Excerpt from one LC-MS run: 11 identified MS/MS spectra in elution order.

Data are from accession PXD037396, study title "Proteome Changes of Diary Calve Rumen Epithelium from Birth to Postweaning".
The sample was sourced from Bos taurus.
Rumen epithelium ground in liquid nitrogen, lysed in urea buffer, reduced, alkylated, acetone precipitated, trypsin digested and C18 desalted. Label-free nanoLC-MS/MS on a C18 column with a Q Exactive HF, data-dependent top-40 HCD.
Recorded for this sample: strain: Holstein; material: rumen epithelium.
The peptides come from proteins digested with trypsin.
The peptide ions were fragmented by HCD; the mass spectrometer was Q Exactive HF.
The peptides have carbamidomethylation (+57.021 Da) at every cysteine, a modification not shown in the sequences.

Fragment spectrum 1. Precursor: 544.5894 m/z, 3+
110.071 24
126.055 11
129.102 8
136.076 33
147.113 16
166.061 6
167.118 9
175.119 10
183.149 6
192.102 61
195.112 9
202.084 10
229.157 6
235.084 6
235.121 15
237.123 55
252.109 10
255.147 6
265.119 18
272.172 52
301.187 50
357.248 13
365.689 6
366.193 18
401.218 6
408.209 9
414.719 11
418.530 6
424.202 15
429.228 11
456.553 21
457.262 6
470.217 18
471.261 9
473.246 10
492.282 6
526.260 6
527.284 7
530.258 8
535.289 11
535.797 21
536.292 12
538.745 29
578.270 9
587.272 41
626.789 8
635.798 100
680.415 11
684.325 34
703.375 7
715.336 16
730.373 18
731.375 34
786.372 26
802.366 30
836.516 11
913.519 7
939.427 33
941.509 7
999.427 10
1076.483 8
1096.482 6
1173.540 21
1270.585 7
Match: YTPPPHHSGQEEPR (99%)
Order taken from the database: Y1-T2, G9-Q10
Peak annotations: immonium H 110.071 | immonium Y 136.076 | PP-CO internal 167.118 | y1 175.119 | y3-H2O++ 192.102 | PP internal 195.112 | PH internal 235.121 | a2 237.123 | y2-NH3 255.147 | b2 265.119 | y2 272.172 | y3 401.218 | y11+++ 424.202 | y12+++ 456.553 | y8++ 470.217 | y4 530.258 | y9++ 538.745 | y10-H2O++ 578.270 | y10++ 587.272 | y11-H2O++ 626.789 | y11++ 635.798 | y12++ 684.325 | y6 715.336 | y7 802.366 | y8 939.427 | y9 1076.483 | y10 1173.540 | y11 1270.585

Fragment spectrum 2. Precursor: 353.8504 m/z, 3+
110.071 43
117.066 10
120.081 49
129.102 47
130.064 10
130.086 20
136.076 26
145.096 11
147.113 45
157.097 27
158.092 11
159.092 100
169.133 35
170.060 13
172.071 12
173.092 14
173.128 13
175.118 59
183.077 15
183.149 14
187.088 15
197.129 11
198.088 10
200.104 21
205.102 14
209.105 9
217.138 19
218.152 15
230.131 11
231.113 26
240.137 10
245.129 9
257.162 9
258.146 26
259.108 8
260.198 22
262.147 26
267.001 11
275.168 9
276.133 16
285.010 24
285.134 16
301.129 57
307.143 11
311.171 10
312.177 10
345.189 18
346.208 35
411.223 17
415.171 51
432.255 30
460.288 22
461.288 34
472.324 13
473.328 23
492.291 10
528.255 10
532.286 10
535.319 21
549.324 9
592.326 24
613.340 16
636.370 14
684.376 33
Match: YHNLWAQK (99%)
Order taken from the database: Y1-H2
Peak annotations: immonium H 110.071 | y1-H2O 129.102 | y1-NH3 130.086 | immonium Y 136.076 | y1 147.113 | immonium W 159.092 | y2-H2O 257.162 | y2-NH3 258.146 | y2 275.168 | b2 301.129 | y3 346.208 | b3 415.171 | b4 528.255 | y4 532.286

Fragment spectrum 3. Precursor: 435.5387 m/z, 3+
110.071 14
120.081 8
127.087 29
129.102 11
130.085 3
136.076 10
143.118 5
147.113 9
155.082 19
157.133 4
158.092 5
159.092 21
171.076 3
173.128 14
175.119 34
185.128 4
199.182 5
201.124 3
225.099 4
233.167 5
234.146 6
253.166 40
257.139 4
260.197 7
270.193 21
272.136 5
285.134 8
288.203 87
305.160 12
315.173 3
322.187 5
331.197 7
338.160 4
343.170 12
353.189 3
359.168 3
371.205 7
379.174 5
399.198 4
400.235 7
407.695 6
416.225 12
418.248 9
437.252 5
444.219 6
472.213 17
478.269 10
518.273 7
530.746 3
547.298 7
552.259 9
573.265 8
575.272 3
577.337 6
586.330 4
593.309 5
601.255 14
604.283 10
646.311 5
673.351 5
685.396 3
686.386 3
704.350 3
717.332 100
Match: RDAEEWFHSK (99%)
Order taken from the database: R1-D2
Peak annotations: immonium H 110.071 | immonium F 120.081 | y1-H2O 129.102 | y1-NH3 130.085 | y1 147.113 | immonium W 159.092 | y2 234.146 | b2 272.136 | a3 315.173 | b3 343.170 | y3-H2O 353.189 | y3 371.205 | a4 444.219 | b4 472.213 | y4 518.273 | a5 573.265 | b5 601.255 | y5 704.350

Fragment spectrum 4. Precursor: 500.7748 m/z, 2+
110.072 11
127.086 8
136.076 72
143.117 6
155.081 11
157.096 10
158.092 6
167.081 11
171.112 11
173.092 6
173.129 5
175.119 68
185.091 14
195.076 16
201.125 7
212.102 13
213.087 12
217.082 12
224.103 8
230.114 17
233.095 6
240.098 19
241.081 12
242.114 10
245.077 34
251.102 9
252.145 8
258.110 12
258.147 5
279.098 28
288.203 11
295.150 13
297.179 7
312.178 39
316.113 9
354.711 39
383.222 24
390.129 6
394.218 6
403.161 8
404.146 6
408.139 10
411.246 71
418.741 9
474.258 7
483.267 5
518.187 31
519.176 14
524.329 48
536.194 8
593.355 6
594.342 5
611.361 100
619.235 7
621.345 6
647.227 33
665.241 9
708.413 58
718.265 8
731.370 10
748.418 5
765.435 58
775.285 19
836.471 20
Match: VAVAEAGDLR (90%)
Order taken from the database: V1-A2, A4-D8
Peak annotations: a2 143.117 | y1-NH3 158.092 | b2 171.112 | y1 175.119 | y2 288.203 | y7 731.370
Probable co-eluting peptide: QEYDEAGPSIVHR, charge 3, m/z 500.91; its peaks: b2 258.110 | y2 312.178 | y3 411.246 | y4 524.329 | y5 611.361 | b5 665.241 | y6 708.413 | y7 765.435 | y8 836.471

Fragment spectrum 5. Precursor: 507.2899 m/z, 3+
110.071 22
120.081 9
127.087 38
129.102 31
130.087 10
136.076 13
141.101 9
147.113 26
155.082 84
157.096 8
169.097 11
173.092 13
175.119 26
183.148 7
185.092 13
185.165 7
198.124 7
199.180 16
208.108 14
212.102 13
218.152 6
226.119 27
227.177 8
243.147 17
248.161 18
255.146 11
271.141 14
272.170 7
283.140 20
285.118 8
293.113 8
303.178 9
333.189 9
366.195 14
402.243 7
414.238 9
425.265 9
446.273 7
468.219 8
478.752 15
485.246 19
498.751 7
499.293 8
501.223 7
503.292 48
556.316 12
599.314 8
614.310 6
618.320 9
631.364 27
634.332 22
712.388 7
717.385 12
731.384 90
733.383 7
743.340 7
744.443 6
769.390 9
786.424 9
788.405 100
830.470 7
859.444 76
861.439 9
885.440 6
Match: KQNNPLLIHVDTK (90%)
Order taken from the database: K1-N4, P5-L7, H9-D11
Peak annotations: immonium H 110.071 | b2-H2O++ 120.081 | y1-H2O 129.102 | y1-NH3 130.087 | y1 147.113 | y3-H2O++ 173.092 | y2 248.161 | b5-NH3++ 283.140 | b4-NH3 468.219 | b4 485.246 | y5 599.314 | y6 712.388

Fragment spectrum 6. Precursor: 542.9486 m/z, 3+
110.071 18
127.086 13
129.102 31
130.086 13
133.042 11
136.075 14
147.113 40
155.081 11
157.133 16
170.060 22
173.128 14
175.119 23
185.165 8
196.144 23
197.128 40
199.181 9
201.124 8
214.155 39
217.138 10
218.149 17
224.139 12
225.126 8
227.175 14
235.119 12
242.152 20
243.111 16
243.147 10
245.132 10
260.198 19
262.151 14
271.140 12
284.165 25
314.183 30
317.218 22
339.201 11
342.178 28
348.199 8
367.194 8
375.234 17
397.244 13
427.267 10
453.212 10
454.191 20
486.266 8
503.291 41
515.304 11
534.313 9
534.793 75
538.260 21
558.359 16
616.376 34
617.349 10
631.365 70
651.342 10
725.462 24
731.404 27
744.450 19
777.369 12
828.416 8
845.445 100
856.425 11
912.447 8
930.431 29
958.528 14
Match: ISHAELSDSEIQVAK (90%)
Order taken from the database: I1-S2, H3-E5, S7-E10, I11-Q12
Peak annotations: immonium H 110.071 | y1-H2O 129.102 | y1-NH3 130.086 | y1 147.113 | a2 173.128 | b2 201.124 | y2 218.149 | y3 317.218 | y4-H2O 427.267 | b5 538.260 | y5 558.359 | b6 651.342

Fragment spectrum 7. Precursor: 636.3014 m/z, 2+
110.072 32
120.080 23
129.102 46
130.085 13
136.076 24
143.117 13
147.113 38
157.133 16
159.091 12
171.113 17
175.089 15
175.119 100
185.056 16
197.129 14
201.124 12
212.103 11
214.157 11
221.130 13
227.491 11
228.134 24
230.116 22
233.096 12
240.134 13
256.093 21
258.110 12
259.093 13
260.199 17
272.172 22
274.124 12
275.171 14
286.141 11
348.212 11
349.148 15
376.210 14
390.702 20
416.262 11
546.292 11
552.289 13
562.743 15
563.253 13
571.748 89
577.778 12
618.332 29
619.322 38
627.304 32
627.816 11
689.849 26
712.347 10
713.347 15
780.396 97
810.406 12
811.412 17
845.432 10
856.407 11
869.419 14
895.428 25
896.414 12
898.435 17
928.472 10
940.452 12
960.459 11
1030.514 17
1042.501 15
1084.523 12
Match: AGTFDPEHLER (90%)
Order taken from the database: A1-T3, P6-E10
Peak annotations: immonium H 110.072 | immonium F 120.080 | y1 175.119 | b3-H2O 212.103 | b3 230.116 | y6++ 390.702 | parent-H2O++ 627.304 | y6 780.396 | y7 895.428 | y8 1042.501

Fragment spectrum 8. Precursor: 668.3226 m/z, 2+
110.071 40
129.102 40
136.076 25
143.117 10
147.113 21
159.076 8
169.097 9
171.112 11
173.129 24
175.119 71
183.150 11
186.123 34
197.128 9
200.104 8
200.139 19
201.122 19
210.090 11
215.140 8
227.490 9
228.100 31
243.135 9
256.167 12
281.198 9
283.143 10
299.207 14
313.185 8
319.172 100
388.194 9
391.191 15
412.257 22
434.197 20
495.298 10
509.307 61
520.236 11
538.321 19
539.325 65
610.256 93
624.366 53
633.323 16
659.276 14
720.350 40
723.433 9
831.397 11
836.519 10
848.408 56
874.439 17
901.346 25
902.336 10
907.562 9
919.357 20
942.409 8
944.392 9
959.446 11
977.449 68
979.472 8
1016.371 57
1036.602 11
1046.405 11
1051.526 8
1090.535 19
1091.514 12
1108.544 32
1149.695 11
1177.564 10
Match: ASSLEQSLESER (99%)
Order taken from the database: A1-S2, S10-E11
Peak annotations: b2 159.076 | y1 175.119 | b3-H2O 228.100 | y3 391.191 | y4 520.236 | y5 633.323 | y6 720.350 | y7 848.408 | y8-H2O 959.446 | y8 977.449 | y9 1090.535 | y10 1177.564

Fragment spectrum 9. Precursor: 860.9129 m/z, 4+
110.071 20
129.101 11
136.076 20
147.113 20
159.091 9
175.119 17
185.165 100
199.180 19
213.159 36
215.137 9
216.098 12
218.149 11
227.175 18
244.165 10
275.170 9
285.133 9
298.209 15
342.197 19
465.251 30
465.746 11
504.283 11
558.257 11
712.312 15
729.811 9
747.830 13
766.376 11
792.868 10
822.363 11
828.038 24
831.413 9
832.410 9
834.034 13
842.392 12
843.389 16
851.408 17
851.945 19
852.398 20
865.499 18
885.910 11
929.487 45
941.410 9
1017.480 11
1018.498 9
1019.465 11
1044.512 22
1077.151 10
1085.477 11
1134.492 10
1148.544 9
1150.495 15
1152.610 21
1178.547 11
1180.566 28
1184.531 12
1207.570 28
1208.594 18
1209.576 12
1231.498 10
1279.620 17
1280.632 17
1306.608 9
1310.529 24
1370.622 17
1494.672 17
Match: VITNFNSAHDTDQNLSVDVYYDPLGRPM(ox)DK (90%)
Order taken from the database: V1-I2, T3-L15, D18-V19, P23-D29
Peak annotations: immonium H 110.071 | y1-H2O 129.101 | immonium Y 136.076 | y1 147.113 | a2 185.165 | b2 213.159 | y8++ 465.251 | y13++ 792.868 | y14++ 842.392 | y15++ 885.910 | y8 929.487 | y9 1044.512 | y10 1207.570 | y11 1370.622

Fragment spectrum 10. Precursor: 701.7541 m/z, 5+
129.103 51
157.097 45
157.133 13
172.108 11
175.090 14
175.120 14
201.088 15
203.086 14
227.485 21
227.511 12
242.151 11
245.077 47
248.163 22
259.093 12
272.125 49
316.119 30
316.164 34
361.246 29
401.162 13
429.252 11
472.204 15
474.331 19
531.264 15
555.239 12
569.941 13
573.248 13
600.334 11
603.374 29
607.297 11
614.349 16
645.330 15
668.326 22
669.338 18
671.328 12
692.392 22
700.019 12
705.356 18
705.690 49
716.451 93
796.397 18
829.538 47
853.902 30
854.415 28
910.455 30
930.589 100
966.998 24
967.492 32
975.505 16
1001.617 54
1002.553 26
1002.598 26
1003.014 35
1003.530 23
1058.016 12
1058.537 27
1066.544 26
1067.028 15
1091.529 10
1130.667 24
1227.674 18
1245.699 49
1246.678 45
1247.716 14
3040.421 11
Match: MALIQMGSVEEAIQALIDLHNHDLGENHHLR (90%)
Order taken from the database: M1-A2, Q5-I13, Q14-A15, L19-H20, N21-D23, L24-L30
Peak annotations: a2 175.090 | y1 175.120 | b2 203.086 | b3 316.164 | b4 429.252 | y13+++ 531.264 | y15+++ 607.297 | y11++ 671.328 | y13++ 796.397 | y14++ 853.902 | y15++ 910.455 | y16++ 966.998 | y16++ 13C 967.492 | y8 975.505 | y18-NH3++ 1058.016 | y18++ 1066.544
Probable co-eluting peptide: GVDEATIIEILTK, charge 2, m/z 701.40; its peaks: b2 157.097 | y2 248.163 | b3 272.125 | y3 361.246 | b5 472.204 | y4 474.331 | b6 573.248 | y5 603.374 | y6 716.451 | y7 829.538 | y8 930.589 | y10 1130.667 | y11 1245.699

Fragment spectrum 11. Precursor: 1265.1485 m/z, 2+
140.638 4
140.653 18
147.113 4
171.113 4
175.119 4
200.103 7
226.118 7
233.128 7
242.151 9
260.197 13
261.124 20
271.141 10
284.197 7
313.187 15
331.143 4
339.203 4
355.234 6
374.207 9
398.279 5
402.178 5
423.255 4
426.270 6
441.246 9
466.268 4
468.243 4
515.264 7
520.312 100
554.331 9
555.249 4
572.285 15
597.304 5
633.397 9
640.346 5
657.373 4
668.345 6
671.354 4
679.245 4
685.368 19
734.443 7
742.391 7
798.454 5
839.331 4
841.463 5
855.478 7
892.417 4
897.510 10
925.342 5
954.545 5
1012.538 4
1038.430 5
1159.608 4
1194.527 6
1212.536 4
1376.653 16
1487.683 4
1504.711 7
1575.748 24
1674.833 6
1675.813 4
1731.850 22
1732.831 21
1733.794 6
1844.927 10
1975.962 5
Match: IGIAAQMLGVAQGCFDYTIPYIK (99%)
Order taken from the database: I1-G2, G13-C14
Peak annotations: y1 147.113 | b2 171.113 | AQ internal 200.103 | PY-CO internal 233.128 | GIA internal 242.151 | y2 260.197 | PY internal 261.124 | AAQ internal 271.141 | b3 284.197 | GIAA internal 313.187 | AQM internal 331.143 | b4 355.234 | IPY internal 374.207 | a5 398.279 | AAQM internal 402.178 | y3 423.255 | b5 426.270 | y4 520.312 | b6 554.331 | y5 633.397 | a7 657.373 | b7-NH3 668.345 | b7 685.368 | y6 734.443 | b8 798.454 | b9 855.478 | y7 897.510 | b10 954.545 | y8 1012.538 | y9 1159.608 | y11 1376.653 | y12-NH3 1487.683 | y12 1504.711 | y13 1575.748 | y14 1674.833 | y15 1731.850 | y16 1844.927 | y17 1975.962